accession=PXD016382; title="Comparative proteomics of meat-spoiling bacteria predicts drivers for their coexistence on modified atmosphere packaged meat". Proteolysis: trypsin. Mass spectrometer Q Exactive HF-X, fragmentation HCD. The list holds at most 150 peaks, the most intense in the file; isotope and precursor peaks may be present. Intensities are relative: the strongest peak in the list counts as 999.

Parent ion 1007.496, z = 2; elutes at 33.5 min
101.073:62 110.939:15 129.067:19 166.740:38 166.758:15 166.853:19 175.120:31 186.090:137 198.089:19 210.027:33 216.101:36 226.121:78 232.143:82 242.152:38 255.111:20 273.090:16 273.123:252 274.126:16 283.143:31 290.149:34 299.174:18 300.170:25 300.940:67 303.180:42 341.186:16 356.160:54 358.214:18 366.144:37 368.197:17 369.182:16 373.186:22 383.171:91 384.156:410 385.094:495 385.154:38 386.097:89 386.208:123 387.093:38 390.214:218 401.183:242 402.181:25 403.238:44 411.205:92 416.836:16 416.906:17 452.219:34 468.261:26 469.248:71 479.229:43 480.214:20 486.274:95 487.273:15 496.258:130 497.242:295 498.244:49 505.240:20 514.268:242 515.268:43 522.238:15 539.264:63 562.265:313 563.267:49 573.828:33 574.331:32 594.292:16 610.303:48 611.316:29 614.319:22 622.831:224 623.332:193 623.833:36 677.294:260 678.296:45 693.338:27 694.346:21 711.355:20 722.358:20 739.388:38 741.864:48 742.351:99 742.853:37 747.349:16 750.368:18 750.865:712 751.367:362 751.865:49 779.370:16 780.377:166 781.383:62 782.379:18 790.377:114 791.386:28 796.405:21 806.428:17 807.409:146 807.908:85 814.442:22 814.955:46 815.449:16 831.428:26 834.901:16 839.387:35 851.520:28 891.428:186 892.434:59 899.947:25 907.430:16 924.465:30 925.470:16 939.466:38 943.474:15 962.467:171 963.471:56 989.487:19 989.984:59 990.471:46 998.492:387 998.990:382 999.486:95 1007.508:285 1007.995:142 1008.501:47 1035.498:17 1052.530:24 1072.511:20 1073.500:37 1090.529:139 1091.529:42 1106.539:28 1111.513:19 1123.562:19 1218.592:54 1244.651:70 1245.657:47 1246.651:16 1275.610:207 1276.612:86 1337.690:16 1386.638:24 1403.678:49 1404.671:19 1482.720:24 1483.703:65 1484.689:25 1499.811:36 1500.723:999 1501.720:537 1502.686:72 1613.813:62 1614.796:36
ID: QSGQLPQGQQATIN(+0.98)GDSAGR
Estimated probability: 99%
Not ruled out: nothing close
Share of listed intensity explained: 73%
Organism: Leuconostoc gelidum
Residues the ladder does not order: none
Marked peaks:
| m/z | ion |
|---|---|
| 1500.723 | y15 |
| 750.865 | y15^2 |
| 1501.720 | y15+i |
| 384.156 | b4-NH3 |
| 998.492 | precursor-H2O^2 |
| 998.990 | precursor-H2O^2+i |
| 751.367 | y15^2+i |
| 562.265 | y6 |
| 497.242 | b5-NH3 |
| 677.294 | y7 |
| 273.123 | b3 |
| 514.268 | b5 |
| 401.183 | b4 |
| 390.214 | y4 |
| 1275.610 | y13 |
| 891.428 | y9 |
| 962.467 | y10 |
| 807.409 | y16^2 |
| 1090.529 | y11 |
| 186.090 | internal GQ |
| 496.258 | b5-H2O |
| 386.208 | internal SGQL |
| 790.377 | y8 |
| 742.351 | y15-NH3^2 |
| 999.486 | precursor-H2O^2+2i |
| 486.274 | a5 |
| 411.205 | internal PQGQ |
| 383.171 | b4-H2O |
| 1276.612 | y13+i |
| 807.908 | y16^2+i |
| 232.143 | y2 |
| 226.121 | internal PQ |
| 1483.703 | y15-NH3 |
| 539.264 | internal PQGQQ |
| 101.073 | a1 |
| 1613.813 | y16 |
| 892.434 | y9+i |
| 963.471 | y10+i |
| 1218.592 | y12 |
| 751.865 | y15^2+2i |
| 498.244 | b5-NH3+i |
| 1403.678 | y14 |
| 563.267 | y6+i |
| 741.864 | y15-H2O^2 |
| 610.303 | internal PQGQQA |
| 678.296 | y7+i |
| 515.268 | b5+i |
| 1091.529 | y11+i |
| 303.180 | y3 |
| 739.388 | b7 |
| 242.152 | internal QL |
| 742.853 | y15-NH3^2+i |
| 1073.500 | y11-NH3 |
| 216.101 | b2 |
| 175.120 | y1 |
| 283.143 | internal PQG |
| 924.465 | b9 |
| 1106.539 | b11-NH3 |
| 791.386 | y8+i |
| 693.338 | y14-H2O^2 |
| 899.947 | y18^2 |
| 1386.638 | y14-NH3 |
| 1052.530 | b10 |
| 1482.720 | y15-H2O |
| 373.186 | y4-NH3 |
| 796.405 | b8 |
| 1072.511 | y11-H2O |
| 722.358 | b7-NH3 |
| 505.240 | y5 |
| 255.111 | b3-H2O |
| 1404.671 | y14+i |
| 198.089 | b2-H2O |
| 129.067 | internal AG |
| 1123.562 | b11 |
| 299.174 | internal GQL |
| 1035.498 | b10-NH3 |
| 274.126 | b3+i |
| 925.470 | b9+i |
| 594.292 | b6-NH3 |
| 1337.690 | b13 |
| 907.430 | b9-NH3 |
| 943.474 | y19^2 |
| 487.273 | a5+i |